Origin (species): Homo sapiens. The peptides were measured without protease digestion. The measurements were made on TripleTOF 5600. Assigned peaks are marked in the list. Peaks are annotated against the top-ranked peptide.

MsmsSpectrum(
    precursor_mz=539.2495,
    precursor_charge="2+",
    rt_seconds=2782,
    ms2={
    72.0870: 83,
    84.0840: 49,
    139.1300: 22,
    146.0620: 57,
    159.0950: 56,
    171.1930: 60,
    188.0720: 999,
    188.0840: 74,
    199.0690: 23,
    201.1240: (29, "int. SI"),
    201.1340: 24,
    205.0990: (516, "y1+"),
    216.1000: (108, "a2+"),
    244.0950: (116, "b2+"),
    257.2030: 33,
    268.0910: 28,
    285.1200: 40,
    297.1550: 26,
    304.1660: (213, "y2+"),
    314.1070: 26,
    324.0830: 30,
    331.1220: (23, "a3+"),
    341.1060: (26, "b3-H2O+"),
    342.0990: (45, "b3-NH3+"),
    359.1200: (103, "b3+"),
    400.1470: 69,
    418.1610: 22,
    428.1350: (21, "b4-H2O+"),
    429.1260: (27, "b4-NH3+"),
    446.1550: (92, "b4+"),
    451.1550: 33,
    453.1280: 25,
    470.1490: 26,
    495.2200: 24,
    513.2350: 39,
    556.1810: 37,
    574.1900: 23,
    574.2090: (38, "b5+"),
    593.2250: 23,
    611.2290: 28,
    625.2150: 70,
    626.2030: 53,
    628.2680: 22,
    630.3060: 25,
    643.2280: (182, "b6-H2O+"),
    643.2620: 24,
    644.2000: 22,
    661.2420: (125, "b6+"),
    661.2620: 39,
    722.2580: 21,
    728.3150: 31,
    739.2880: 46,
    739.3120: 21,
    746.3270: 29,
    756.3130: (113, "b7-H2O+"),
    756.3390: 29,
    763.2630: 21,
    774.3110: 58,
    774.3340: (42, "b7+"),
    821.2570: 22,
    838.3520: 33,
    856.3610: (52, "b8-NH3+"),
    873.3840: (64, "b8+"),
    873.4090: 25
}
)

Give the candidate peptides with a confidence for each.
NEDSQSIVW
P(correct): 0.99

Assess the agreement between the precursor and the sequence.
The expected m/z is 539.2460, making the error +6.5 ppm.

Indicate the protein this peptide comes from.
Ataxin-10 (ATXN10, Q9UBB4), residues 146 to 154.

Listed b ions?
b2, b3, b4, b5, b6, b7 and b8.

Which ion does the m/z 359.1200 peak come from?
The peak at m/z 359.1200 belongs to b3+, i.e. the first 3 residues (NED), charge 1+.